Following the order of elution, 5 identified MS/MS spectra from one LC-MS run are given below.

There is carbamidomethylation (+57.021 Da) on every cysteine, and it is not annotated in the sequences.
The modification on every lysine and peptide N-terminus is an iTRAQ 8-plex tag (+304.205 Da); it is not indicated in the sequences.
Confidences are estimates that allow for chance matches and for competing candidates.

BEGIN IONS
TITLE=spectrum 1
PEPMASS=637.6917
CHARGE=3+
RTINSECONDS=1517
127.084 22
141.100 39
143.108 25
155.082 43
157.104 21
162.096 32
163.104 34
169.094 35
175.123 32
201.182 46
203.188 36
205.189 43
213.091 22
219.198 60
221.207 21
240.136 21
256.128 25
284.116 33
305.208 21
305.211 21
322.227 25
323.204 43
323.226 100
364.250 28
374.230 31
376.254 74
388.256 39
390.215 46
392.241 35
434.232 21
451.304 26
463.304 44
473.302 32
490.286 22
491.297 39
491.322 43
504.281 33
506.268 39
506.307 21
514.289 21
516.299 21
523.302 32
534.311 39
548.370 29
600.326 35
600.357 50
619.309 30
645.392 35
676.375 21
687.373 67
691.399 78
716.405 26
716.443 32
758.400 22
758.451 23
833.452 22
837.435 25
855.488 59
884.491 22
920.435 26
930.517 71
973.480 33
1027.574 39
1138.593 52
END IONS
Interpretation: SVPGAPAPPAAPAPPGPR (prob. 90%)
Formula: C80[13C]7H139N24[15N]O23
Theoretical neutral mass: 1910.0681 Da
Precursor mass error: -7.7 ppm
From protein: RNA binding motif protein 20 (RBM20, A0ABI7W0C0)
Organism: Felis catus
Annotation: [(175.12, "y1"), (240.14, "int APA"), (364.25, "a1"), (392.24, "b1"), (473.30, "b2-H2O"), (491.32, "b2"), (506.27, "y5-NH3"), (514.29, "y11 2+"), (523.30, "y5"), (645.39, "b4"), (691.40, "y7"), (833.45, "y9"), (930.52, "y10"), (1027.57, "y11")]

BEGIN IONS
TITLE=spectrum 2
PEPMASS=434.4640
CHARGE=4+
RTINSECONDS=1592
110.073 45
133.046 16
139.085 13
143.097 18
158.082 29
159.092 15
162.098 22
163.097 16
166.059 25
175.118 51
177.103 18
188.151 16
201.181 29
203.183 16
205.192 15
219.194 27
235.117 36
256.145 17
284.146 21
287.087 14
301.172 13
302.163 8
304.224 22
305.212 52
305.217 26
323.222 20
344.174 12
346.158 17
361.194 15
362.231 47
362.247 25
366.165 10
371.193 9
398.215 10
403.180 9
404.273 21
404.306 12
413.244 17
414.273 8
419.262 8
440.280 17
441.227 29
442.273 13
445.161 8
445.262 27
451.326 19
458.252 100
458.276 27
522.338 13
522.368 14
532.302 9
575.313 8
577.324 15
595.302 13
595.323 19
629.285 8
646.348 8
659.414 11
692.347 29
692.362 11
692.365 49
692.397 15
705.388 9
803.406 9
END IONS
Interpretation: GTCSGFEPHPWR (prob. 85%)
Formula: C70[13C]7H111N22[15N]O21S
Theoretical neutral mass: 1733.8251 Da
Precursor mass error: +1.0 ppm
From protein: LIM and cysteine rich domains 1 (LMCD1, A0ABI7VXJ9)
Organism: Felis catus
Annotation: [(110.07, "immonium H"), (159.09, "immonium W"), (175.12, "y1"), (305.21, "intact tag"), (344.17, "y2-NH3"), (361.19, "y2"), (362.23, "b1"), (441.23, "y3-NH3"), (445.26, "b2-H2O"), (458.25, "y3"), (595.30, "y4"), (595.32, "a3"), (692.35, "b4-H2O"), (692.36, "y5"), (803.41, "y6-H2O")]

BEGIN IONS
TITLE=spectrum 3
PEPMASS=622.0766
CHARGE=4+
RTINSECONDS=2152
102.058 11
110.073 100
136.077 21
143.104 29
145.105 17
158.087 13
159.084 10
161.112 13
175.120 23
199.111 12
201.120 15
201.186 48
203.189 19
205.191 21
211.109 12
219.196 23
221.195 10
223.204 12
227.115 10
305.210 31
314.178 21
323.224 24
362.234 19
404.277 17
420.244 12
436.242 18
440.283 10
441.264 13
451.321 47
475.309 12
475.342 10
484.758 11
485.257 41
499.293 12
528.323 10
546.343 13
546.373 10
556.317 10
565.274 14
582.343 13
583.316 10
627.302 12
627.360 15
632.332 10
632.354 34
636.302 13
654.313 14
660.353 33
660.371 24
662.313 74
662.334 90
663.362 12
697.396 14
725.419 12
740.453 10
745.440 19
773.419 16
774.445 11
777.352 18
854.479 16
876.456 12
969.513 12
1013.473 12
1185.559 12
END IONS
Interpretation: GHGAINDLTFTEEVDMK (prob. 99%)
Formula: C94[13C]14H173N27[15N]2O35S
Theoretical neutral mass: 2484.2780 Da
Precursor mass error: -0.3 ppm
From protein: Inter-alpha-trypsin inhibitor heavy chain H3 (ITIH3, A0ABI8ADJ3)
Organism: Felis catus
Annotation: [(110.07, "immonium H"), (314.18, "b4 2+"), (362.23, "b1"), (451.32, "y1"), (485.26, "b7 2+"), (499.29, "b2"), (528.32, "a3"), (556.32, "b3"), (583.32, "b9-H2O 2+"), (627.36, "b4"), (697.40, "y3"), (854.48, "b6"), (969.51, "b7")]

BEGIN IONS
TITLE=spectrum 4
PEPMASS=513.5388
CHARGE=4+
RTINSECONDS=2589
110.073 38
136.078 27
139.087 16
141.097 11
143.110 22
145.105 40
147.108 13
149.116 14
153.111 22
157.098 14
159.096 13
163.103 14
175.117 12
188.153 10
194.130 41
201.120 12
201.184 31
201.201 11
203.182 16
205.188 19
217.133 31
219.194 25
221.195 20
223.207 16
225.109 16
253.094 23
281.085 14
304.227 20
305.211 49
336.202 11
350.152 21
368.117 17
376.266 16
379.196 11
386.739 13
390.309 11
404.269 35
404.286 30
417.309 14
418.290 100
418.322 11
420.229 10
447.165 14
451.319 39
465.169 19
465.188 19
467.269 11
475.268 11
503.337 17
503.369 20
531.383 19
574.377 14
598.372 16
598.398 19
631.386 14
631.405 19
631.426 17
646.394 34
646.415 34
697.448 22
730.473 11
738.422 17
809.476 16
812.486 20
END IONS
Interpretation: LLDPFPDHDVFK (prob. 95%)
Formula: C83[13C]14H147N21[15N]2O25
Theoretical neutral mass: 2050.1349 Da
Precursor mass error: -4.3 ppm
From protein: Serine-protein kinase ATM (ATM, A0ABI7XHH9)
Organism: Felis catus
Annotation: [(110.07, "immonium H"), (305.21, "intact tag"), (390.31, "a1"), (418.29, "b1"), (451.32, "y1"), (475.27, "y5 2+"), (531.38, "b2"), (598.40, "y2"), (646.42, "b3"), (697.45, "y3"), (812.49, "y4")]

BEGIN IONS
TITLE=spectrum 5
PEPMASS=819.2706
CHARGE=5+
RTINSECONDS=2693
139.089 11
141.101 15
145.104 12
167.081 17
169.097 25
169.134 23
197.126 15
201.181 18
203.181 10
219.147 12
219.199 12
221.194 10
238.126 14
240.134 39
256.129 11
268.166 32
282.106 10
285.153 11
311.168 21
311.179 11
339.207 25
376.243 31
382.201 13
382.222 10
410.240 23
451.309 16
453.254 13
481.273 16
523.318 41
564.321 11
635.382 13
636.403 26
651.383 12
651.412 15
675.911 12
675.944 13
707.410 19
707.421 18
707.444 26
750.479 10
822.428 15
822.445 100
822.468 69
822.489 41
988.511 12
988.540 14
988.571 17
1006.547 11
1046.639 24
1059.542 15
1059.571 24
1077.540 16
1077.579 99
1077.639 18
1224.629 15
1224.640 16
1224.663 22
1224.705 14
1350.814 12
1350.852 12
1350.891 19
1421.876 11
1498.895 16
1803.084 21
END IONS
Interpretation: AFLADPSAFVAAAPVAAATTAAPAAAAAPAKVEAK (prob. 90%)
Formula: C166[13C]21H303N46[15N]3O52
Theoretical neutral mass: 4091.3187 Da
Precursor mass error: -0.5 ppm
From protein: Large ribosomal subunit protein uL10 (RPLP0, A0ABI7ZXW2)
Organism: Felis catus
Annotation: [(240.13, "int AAP"), (256.13, "int PSA"), (268.17, "int APV"), (285.15, "int AAAA"), (376.24, "b1"), (410.24, "int PVAAA"), (523.32, "b2"), (636.40, "b3"), (675.94, "y7 2+"), (707.44, "b4"), (750.48, "y4"), (822.47, "b5"), (988.54, "b7-H2O"), (1006.55, "b7"), (1059.57, "b8-H2O"), (1077.58, "b8"), (1224.66, "b9"), (1350.85, "y7"), (1421.88, "y8"), (1803.08, "y13")]

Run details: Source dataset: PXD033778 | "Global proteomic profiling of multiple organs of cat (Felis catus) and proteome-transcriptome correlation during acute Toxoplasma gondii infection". Taxonomy: Felis catus. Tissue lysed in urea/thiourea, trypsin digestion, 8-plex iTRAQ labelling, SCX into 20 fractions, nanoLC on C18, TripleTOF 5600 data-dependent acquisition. Sample conditions: time: 7 days post-infection. Proteolysis: trypsin. The measurements were made on TripleTOF 5600.